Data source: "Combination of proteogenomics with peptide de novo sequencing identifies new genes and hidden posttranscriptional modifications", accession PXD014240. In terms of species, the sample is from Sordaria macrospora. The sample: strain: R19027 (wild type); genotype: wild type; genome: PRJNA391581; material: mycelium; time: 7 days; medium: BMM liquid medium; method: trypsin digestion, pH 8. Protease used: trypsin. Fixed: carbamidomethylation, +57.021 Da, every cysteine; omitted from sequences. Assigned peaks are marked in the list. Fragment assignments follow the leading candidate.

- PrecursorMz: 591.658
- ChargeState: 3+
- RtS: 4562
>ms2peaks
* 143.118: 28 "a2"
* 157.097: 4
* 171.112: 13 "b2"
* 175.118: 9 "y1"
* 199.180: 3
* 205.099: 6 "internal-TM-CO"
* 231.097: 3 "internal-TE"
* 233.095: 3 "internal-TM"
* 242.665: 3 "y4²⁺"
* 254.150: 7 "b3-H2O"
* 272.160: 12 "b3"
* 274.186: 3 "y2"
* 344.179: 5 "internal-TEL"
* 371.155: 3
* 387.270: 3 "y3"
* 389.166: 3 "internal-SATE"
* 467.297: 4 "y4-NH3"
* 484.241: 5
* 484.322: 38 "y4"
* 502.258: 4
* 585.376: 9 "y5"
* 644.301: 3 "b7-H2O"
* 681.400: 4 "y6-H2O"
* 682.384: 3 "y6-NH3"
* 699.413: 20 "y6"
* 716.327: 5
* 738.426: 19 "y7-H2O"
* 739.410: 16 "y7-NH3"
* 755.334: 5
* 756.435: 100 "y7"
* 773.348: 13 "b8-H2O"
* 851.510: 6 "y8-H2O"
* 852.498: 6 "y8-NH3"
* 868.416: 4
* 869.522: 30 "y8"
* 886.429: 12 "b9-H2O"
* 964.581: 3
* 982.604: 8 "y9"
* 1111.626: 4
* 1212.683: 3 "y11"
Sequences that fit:
  GLTMSATELIGNTPLVR | 99%
PTMs: none; Chemical formula: C76H133N21O25S; Intensity explained: 91%; Backbone bonds with an ion: 12 of 16; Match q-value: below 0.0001; Species: Sordaria macrospora; Observed mass: 1771.952 Da; Peptide ends: one end was not made by the enzyme; Residues the ladder does not order: G1-L2, M4-A6, T7-E8